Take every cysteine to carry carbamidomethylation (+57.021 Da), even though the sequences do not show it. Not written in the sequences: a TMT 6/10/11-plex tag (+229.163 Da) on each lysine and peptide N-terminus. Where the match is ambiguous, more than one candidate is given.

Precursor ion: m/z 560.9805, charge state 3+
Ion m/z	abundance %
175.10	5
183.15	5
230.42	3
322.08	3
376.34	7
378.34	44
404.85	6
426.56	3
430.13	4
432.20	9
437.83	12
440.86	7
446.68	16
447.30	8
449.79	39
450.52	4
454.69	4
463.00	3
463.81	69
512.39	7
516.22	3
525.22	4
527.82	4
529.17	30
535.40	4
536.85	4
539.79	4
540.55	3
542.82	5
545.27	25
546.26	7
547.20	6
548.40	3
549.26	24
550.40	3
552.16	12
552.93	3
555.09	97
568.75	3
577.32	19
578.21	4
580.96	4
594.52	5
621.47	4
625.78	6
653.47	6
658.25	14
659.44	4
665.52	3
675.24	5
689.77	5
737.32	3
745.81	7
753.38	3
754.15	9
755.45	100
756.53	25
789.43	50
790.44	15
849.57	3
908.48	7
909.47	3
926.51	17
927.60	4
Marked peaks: 755.45 is y6 | 555.09 is prec-H2O+++ | 463.81 is b6++ | 789.43 is b5 | 378.34 is y6++ | 545.27 is y4 | 756.53 is y6 13C | 549.26 is a3 | 577.32 is b3 | 926.51 is b6 | 446.68 is y7++ | 790.44 is b5 13C | 658.25 is y5 | 437.83 is y7-H2O++ | 754.15 is b11++ | 432.20 is y3 | 512.39 is b7++ | 546.26 is y4 13C | 908.48 is b6-H2O | 175.10 is y1 | 659.44 is y5 13C | 927.60 is b6 13C | 578.21 is b3 13C | 909.47 is b6-H2O 13C | 568.75 is b8++
Putative peptide: SLFPDHPLLQER (high)
PTMs: only the fixed ones
Formula: C74[13C]4H122N19[15N]O21
Cleavages seen: 7 of 11
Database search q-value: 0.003
Taxon: Homo sapiens
Observed mass: 1679.920 Da
Specificity: one end was not made by the enzyme

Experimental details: This one is from Homo sapiens. The study evaluates how the choice of heating temperatures affects the sensitivity of the proteome integral solubility alteration (PISA) thermal shift assay. Human cell line lysate was treated with a ligand (here 10 mM NAD) or control, heated at selected temperatures (52 and 54 °C), and the soluble fractions were compared by TMT-based quantitative proteomics. Experimental condition: material: cell line lysate. The digest was prepared with trypsin. Recorded with CID fragmentation (instrument: Orbitrap Fusion). MS2 resolution: low (0.5 m/z tolerance).